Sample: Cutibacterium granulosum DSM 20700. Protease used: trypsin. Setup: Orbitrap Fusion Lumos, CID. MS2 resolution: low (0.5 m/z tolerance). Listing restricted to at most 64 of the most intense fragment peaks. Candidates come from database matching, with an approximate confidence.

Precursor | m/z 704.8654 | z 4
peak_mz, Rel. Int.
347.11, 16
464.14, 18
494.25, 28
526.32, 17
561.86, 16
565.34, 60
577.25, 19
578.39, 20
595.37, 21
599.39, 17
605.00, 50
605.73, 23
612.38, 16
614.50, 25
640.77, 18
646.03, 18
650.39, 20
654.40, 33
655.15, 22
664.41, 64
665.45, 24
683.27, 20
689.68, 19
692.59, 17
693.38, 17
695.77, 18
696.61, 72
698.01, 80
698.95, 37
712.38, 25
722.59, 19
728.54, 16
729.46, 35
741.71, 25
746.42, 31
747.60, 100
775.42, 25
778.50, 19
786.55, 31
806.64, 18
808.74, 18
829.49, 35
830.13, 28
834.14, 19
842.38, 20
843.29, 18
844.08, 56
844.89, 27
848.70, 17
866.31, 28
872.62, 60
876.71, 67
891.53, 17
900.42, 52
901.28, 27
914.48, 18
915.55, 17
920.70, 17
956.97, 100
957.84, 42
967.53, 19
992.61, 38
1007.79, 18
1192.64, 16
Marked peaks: 526.32 = y(4), 605.00 = y(11)++, 654.40 = y(12)++ +V, 698.01 = y(13)++ +S, 747.60 = y(14)++ +V, 565.34 = y(16)+++ +SL, 741.71 = y(21)+++, 775.42 = y(22)+++ +T, 829.49 = y(23)+++ +Y, 494.25 = b(4), 595.37 = b(5) +T, 967.53 = b(8) +WDA, 577.25 = b(5)-H2O, 746.42 = b(14)-H2O++
Candidates, best first:
1. TTQYTWDAVGSLVSVGRPDGTVLTHR | 90%
Modifications: none | Elemental formula: C123H194N36O40 | Monoisotopic mass: 2815.4253 Da | Intensity explained: 28% | Bonds covered: 10 of 25 | Measured neutral mass: 2815.432 Da | Residues whose order the peaks leave open: T1-Q3, W6-A8, V9-G10, S11-L12, G16-V22, L23-R26